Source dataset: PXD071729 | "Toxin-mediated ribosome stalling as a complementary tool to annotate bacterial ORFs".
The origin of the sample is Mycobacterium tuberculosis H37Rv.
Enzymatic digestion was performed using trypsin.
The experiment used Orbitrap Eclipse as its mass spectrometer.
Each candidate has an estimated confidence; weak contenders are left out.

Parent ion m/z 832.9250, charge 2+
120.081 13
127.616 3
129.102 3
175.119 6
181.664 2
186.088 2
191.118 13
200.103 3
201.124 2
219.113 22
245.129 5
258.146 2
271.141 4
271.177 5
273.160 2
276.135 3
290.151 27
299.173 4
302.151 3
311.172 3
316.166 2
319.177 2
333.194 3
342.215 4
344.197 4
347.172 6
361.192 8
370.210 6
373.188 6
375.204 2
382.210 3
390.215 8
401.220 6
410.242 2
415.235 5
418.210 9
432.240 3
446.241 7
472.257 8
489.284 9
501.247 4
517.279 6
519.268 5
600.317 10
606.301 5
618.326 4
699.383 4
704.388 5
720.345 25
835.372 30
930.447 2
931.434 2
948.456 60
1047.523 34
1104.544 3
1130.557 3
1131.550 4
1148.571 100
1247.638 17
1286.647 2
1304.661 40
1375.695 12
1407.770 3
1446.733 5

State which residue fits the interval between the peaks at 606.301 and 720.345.
The residue mass of asparagine (N) is 114.043, which matches the gap of 114.044.

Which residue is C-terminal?
Arginine (R)

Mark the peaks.
1148.571 = y10; 948.456 = y8; 1304.661 = b14; 1047.523 = y9; 835.372 = y7; 290.151 = b3; 720.345 = y6; 219.113 = b2; 1247.638 = y11; 120.081 = imm. F; 191.118 = a2; 1375.695 = y13; 600.317 = b7-H2O; 418.210 = b5; 489.284 = a6; 361.192 = b4; 390.215 = a5; 517.279 = b6; 175.119 = y1; 1446.733 = y14; 519.268 = y4; 606.301 = y5; 299.173 = internal AAGV; 1131.550 = y10-NH3; 271.141 = internal AAAG; 699.383 = b8-H2O; 618.326 = b7; 200.103 = internal AAG; 1130.557 = y10-H2O; 333.194 = a4; 432.240 = y3; 1286.647 = b14-H2O; 201.124 = internal VT; 931.434 = y8-NH3; 258.146 = internal GVT; 930.447 = y8-H2O

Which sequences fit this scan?
FAAAGVTVIDNSSAWR (confident, 99%)

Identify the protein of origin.
Aspartate-semialdehyde dehydrogenase (asd, P9WNX5), residues 84 to 99.

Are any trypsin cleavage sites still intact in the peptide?
No missed cleavages.